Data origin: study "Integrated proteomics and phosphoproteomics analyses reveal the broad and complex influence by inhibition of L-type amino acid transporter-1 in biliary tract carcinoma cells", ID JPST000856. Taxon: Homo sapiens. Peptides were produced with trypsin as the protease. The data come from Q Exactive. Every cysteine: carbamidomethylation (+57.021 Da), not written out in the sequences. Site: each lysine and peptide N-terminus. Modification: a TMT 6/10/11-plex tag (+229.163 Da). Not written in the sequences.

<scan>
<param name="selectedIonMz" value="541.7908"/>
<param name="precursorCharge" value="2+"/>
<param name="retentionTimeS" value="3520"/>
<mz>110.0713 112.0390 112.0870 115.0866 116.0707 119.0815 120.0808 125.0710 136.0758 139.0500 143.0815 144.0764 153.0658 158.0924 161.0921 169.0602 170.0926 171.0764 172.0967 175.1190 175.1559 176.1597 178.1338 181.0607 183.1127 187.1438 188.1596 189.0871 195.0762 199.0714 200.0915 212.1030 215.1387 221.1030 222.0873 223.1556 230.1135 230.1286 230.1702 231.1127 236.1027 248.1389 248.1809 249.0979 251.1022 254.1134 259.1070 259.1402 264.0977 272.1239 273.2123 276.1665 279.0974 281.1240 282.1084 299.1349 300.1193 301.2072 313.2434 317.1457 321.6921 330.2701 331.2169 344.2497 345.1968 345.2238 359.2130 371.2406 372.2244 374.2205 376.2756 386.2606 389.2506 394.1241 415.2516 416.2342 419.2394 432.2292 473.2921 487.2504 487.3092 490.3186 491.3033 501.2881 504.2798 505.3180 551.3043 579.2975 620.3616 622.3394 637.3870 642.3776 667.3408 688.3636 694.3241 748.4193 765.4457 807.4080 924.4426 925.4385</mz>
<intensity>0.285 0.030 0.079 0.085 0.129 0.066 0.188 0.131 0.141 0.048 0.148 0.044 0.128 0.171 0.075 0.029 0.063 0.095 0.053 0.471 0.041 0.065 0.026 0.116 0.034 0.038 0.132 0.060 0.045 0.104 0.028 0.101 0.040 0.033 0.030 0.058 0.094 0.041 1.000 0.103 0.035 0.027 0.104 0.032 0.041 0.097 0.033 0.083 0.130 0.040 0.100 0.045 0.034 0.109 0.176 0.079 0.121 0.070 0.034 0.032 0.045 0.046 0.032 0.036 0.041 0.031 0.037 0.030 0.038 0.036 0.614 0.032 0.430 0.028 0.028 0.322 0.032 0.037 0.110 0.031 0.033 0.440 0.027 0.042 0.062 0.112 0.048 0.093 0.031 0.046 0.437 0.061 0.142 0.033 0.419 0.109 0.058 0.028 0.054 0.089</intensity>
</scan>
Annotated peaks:
- R-NH3 immonium, 112.09
- Y immonium, 136.08
- y1-NH3, 158.09
- y1, 175.12
- whole tag, 230.17
- y2-NH3, 259.14
- a1, 273.21
- y2, 276.17
- b1, 301.21
- y3-H2O, 371.24
- y3-NH3, 372.22
- y3, 389.25
- int(DYN(+0.98)), 394.12
- b2, 416.23
- y4-NH3, 487.25
- y4, 504.28
- a3, 551.30
- b3, 579.30
- y5, 667.34
- b4, 694.32
- b5, 807.41
Peptide: ADYN(+0.98)LTR (prob. 90%)
Elemental formula: C44[13C]4H76N11[15N]O16
Monoisotopic mass: 1081.5607 Da
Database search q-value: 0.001
Residues the ladder does not order: none